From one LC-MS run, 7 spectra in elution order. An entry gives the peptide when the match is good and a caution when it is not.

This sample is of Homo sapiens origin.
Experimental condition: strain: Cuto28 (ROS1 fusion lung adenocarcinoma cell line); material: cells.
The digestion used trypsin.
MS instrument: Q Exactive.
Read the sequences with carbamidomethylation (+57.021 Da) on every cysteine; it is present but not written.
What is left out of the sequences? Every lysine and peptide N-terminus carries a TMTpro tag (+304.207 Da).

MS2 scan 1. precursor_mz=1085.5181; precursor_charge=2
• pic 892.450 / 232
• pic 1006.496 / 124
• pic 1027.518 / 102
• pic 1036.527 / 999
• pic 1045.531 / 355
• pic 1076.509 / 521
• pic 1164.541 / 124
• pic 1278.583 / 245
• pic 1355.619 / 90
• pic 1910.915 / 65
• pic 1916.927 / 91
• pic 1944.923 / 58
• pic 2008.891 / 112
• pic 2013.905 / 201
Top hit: MQNHGYENPTY(ph)K
Reliability: strong
Source protein: Amyloid beta precursor like protein 2 (APLP2, Q06481)
Taxon: Homo sapiens
Observed mass: 2169.022 Da
Interpreted peaks:
precursor-H3PO4++ 1036.53
precursor-H2O++ 1076.51
b8 1278.58
y4 892.45
y5 1006.50
b7 1164.54
y8 1355.62

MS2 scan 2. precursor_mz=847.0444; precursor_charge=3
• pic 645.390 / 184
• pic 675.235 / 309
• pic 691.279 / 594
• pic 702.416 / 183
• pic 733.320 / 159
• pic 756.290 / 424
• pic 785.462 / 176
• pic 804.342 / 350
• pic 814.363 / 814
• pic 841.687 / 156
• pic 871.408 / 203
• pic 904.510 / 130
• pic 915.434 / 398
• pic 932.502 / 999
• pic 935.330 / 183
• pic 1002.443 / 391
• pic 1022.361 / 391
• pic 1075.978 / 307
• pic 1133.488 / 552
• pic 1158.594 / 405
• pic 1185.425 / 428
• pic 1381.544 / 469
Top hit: GPVSGTEPEPVYSMEAADY(ph)R
Reliability: strong
Source protein: Src substrate cortactin (CTTN, Q14247)
Taxon: Homo sapiens
Observed mass: 2538.111 Da
Interpreted peaks:
b7 932.50
y11++ 691.28
y11 1381.54
y9 1185.43
b9 1158.59
y8 1022.36
b4 645.39
b5 702.42
y7 935.33
a7 904.51

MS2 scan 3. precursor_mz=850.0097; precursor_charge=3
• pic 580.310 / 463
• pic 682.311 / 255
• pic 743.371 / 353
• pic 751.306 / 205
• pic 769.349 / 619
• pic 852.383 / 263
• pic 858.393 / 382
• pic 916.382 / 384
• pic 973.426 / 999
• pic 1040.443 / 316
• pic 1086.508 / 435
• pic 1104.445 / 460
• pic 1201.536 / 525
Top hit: SMGYDDLDY(ph)GMM(ox)SDYGTAR
Reliability: strong
Source protein: Catenin delta-1 (CTNND1, O60716)
Taxon: Homo sapiens
Observed mass: 2547.007 Da
Interpreted peaks:
b6 973.43
y7 769.35
b8 1201.54
b3 580.31
y10 1104.45
b7 1086.51
y8 916.38
b5 858.39
b4 743.37
y10-CH4SO 1040.44
y8-CH4SO 852.38
y6 682.31

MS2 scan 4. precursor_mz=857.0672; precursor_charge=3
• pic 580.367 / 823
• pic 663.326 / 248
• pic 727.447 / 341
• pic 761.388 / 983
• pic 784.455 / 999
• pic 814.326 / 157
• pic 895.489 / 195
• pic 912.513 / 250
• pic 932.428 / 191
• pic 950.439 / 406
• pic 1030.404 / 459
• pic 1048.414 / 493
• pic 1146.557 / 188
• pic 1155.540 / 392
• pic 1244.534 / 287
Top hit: SDS(ph)ASSEPVGIY(ph)QGFEK
Reliability: weak
Not ruled out: S(ph)DSASSEPVGIY(ph)QGFEK (very weak); SDSAS(ph)SEPVGIY(ph)QGFEK (very weak)
Source protein: Protein kinase C delta type (PRKCD, Q05655)
Taxon: Homo sapiens
Observed mass: 2568.180 Da
Interpreted peaks (top candidate):
y4 784.46
y10++ 761.39
y2 580.37
b7 1048.41
b7-H2O 1030.40
b7-H3PO4 950.44
y6 1155.54
b9 1244.53
y5 912.51
y8++ 663.33
y5-NH3 895.49
b9-H3PO4 1146.56
b5-H2O 814.33

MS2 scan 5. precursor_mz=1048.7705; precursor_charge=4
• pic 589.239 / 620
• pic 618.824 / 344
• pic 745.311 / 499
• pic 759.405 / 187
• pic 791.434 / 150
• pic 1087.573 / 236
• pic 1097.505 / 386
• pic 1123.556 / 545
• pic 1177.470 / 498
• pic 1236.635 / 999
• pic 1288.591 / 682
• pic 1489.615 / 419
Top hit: ENSGSSSIGIPIAVPTPSPPTIGPAAPGSAPGSQY(ph)GTMTR
Reliability: weak
Observed mass: 4191.053 Da
Interpreted peaks:
b10 1236.64
y26++ 1288.59
y10++ 589.24
b9 1123.56
y14++ 745.31
y10 1177.47
y14 1489.62
y22++ 1097.51

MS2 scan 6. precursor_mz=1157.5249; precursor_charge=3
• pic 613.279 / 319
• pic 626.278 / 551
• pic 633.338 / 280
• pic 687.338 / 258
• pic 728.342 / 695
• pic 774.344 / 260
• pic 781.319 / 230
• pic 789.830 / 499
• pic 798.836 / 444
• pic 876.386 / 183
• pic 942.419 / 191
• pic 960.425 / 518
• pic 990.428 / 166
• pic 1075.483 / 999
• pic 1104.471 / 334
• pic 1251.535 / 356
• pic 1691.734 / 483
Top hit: EAQY(ph)NNFSGNSLPEYPTVPSYPGSGQWP
Reliability: weak
Observed mass: 3469.553 Da
Interpreted peaks:
y10 1075.48
y7 728.34
y9-H2O 960.43
b12-H2O 1691.73
b7 1251.54
b6 1104.47
y6-H2O 613.28
internal PEYPTV 687.34
b4 876.39
b5 990.43

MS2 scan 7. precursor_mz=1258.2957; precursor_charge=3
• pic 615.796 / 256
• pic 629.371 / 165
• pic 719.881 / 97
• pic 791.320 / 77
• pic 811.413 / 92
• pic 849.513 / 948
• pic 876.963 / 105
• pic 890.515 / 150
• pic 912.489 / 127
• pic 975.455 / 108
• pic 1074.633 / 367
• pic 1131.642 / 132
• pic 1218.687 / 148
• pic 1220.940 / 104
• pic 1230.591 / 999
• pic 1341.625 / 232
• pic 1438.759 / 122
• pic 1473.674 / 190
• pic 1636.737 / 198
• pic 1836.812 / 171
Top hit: GPPPPVGPAGSGYSGGLALAEYDQPY(ph)GGFLDILR
Reliability: strong
Source protein: Cyclin-G-associated kinase (GAK, O14976)
Taxon: Homo sapiens
Observed mass: 3771.865 Da
Interpreted peaks:
y10 1230.59
b6 849.51
b9 1074.63
y10++ 615.80
y11-NH3 1341.63
y13 1636.74
y12 1473.67
y15 1836.81
y8 890.52
b11 1218.69
b10 1131.64
b13 1438.76
y16++ 975.46